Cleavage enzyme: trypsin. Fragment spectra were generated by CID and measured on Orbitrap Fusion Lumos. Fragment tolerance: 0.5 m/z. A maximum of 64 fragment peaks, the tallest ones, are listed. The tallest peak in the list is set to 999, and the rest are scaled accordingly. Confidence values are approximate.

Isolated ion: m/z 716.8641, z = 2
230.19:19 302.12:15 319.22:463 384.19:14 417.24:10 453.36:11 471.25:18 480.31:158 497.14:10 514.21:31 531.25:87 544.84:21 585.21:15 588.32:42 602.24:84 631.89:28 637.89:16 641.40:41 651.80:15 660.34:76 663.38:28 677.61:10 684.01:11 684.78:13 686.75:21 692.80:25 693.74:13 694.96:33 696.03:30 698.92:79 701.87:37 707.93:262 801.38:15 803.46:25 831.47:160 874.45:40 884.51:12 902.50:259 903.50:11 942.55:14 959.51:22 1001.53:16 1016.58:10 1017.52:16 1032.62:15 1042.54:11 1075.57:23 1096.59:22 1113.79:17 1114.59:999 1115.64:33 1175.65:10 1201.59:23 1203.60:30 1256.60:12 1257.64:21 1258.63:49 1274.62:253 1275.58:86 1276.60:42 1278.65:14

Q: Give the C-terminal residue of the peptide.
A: That is arginine (R).

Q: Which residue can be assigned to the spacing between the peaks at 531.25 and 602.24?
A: The distance between the peaks is 70.99, which fits the residue mass of alanine (A), 71.04.

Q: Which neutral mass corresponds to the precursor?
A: First m/z − 1.00728, then × 2: 1431.714 Da.

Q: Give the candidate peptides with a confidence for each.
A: [+42.0106]-AGSSEK[+229.1629]APDSGR [very strong, 99%]

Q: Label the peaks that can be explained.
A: b9 1114.59, y3 319.22, p-H2O^2+ 707.93, b7 902.50, b6 831.47, y7^2+ 480.31, y5 531.25, y6 602.24, y11^2+ 660.34, b11 1258.63, y9^2+ 588.32, a7 874.45, b9 isotope 1115.64, y5-NH3 514.21, y10^2+ 631.89, a6 803.46, b10 1201.59, y7 959.51, b9-H2O 1096.59, y8^2+ 544.84, b7 isotope 903.50

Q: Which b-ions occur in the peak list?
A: b6, b7, b9, b10 and b11.